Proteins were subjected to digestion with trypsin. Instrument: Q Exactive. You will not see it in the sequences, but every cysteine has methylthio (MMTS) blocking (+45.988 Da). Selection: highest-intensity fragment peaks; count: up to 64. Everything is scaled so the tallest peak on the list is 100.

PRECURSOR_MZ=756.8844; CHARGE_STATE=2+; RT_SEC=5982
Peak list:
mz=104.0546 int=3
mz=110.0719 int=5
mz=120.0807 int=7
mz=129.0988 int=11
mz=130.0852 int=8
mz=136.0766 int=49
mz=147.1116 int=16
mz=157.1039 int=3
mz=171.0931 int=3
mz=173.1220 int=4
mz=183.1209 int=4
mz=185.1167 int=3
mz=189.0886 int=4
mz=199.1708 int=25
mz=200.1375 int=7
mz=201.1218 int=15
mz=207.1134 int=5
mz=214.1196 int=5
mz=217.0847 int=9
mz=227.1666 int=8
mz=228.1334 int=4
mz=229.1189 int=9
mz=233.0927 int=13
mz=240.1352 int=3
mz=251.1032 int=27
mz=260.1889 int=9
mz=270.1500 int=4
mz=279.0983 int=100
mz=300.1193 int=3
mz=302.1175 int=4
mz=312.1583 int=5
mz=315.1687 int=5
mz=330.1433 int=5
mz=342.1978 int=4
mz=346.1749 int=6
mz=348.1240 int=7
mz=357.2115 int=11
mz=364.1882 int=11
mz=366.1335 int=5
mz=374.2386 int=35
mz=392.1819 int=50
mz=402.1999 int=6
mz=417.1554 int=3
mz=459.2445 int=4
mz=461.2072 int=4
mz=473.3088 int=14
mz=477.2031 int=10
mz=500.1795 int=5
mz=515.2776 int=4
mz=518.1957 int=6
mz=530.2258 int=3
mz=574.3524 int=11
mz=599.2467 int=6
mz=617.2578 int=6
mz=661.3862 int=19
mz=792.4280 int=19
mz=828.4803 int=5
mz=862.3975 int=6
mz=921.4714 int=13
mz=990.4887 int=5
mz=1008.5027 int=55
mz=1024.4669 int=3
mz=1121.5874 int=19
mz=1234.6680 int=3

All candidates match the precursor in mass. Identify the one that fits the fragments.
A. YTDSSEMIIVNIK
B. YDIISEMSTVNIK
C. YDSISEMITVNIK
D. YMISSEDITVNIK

Candidate B. b and y ions with a match: 3 for A, 12 for B, 7 for C and 4 for D.

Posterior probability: 0.99
Labelled peaks:
- immonium M, 104.0546
- y1-NH3, 130.0852
- immonium Y, 136.0766
- y1, 147.1116
- int(ST), 189.0886
- int(NI-CO), 200.1375
- int(IS), 201.1218
- int(VN), 214.1196
- int(NI), 228.1334
- int(DI), 229.1189
- a2, 251.1032
- b2, 279.0983
- int(TVN), 315.1687
- int(SEM), 348.1240
- y3-NH3, 357.2115
- a3, 364.1882
- y3, 374.2386
- b3, 392.1819
- int(STVN), 402.1999
- int(ISEM), 461.2072
- y4, 473.3088
- y5, 574.3524
- y6, 661.3862
- y7, 792.4280
- y8, 921.4714
- y9-H2O, 990.4887
- y9, 1008.5027
- y10, 1121.5874
- y11, 1234.6680